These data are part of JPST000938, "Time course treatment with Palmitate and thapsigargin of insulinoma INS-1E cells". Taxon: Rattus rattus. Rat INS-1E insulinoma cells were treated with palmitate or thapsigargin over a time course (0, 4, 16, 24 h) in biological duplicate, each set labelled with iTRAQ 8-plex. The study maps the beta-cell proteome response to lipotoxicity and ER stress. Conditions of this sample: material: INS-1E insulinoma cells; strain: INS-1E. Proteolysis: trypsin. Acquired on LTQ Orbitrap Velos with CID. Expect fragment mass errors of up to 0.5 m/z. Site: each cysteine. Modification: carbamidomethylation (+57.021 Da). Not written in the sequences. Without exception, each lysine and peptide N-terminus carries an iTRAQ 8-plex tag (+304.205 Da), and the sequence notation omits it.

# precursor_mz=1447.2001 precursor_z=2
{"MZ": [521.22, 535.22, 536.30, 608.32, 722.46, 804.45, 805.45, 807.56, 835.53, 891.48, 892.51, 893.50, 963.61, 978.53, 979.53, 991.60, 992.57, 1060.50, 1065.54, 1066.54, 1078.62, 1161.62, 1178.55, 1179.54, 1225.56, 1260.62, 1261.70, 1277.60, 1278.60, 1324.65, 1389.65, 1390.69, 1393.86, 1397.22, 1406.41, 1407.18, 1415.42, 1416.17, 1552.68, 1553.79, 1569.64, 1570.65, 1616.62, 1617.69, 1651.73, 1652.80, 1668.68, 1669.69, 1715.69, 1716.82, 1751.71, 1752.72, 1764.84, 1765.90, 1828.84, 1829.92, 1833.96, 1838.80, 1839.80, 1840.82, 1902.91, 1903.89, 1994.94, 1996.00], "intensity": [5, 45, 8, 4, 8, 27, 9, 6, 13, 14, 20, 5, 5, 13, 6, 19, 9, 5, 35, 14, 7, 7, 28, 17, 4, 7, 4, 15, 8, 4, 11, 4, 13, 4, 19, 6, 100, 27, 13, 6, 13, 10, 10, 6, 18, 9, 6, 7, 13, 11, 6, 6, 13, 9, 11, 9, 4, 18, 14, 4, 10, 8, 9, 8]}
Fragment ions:
- 535.22: y4
- 804.45: y7
- 891.48: y8
- 978.53: y9
- 1065.54: y10
- 1178.55: y11
- 1277.60: y12
- 1569.64: y14
- 1668.68: y15
- 1902.91: y17
- 521.22: b2
- 608.32: b3
- 722.46: b5
- 835.53: b6
- 892.51: b7
- 991.60: b8
- 1078.62: b9
- 1225.56: b10
- 1324.65: b11
- 1828.84: b15
- 1161.62: y11-NH3
- 1260.62: y12-NH3
- 1552.68: y14-NH3
- 1651.73: y15-NH3
- 1060.50: b9-H2O
- 807.56: a6
- 963.61: a8
- 536.30: y4 13C
- 805.45: y7 13C
- 893.50: b7 13C
- 979.53: y9 13C
- 992.57: b8 13C
- 1066.54: y10 13C
- 1179.54: y11 13C
- 1261.70: y12-NH3 13C
- 1278.60: y12 13C
- 1553.79: y14-NH3 13C
- 1570.65: y14 13C
- 1652.80: y15-NH3 13C
- 1669.69: y15 13C
- 1829.92: b15 13C
- 1903.89: y17 13C
Rank 1: SESGGLGVSM[+15.9949]VEYVLSSSPGDSCLR [very strong, 99%]
Modifications: oxidation on M10
Calculated monoisotopic mass: 2892.3788 Da
Explained intensity: 61%
Observed mass: 2892.386 Da